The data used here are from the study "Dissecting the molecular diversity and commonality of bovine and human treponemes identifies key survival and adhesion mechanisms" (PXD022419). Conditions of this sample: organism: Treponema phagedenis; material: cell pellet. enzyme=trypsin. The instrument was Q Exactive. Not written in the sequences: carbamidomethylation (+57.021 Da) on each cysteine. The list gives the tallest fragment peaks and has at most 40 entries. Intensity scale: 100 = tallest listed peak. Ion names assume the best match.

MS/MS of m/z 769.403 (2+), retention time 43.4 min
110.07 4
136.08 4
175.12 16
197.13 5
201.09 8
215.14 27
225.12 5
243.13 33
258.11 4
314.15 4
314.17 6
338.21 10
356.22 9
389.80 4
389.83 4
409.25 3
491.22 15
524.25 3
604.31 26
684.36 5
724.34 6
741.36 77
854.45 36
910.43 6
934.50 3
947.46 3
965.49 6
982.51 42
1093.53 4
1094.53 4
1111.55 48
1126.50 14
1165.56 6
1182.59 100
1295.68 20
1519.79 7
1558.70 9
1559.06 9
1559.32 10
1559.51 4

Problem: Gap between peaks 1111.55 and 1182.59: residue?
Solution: Gap of 71.04 observed, consistent with residue mass 71.04 for alanine (A).

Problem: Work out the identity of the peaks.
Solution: 175.12 is y(1); 491.22 is y(4); 604.31 is y(5); 741.36 is y(6); 854.45 is y(7); 982.51 is y(8); 1111.55 is y(9); 1182.59 is y(10); 1295.68 is y(11); 243.13 is b(2); 356.22 is b(3); 684.36 is b(6); 934.50 is b(8); 724.34 is y(6)-NH3; 965.49 is y(8)-NH3; 1094.53 is y(9)-NH3; 1165.56 is y(10)-NH3; 225.12 is b(2)-H2O; 338.21 is b(3)-H2O; 409.25 is b(4)-H2O; 215.14 is a(2); 201.09 is int AE; 258.11 is int EQ; 314.17 is int IAE; 110.07 is H immonium

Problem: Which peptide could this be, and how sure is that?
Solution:
- ELIAEQIHLNSDR, almost certain

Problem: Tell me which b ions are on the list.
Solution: b2, b3, b6 and b8.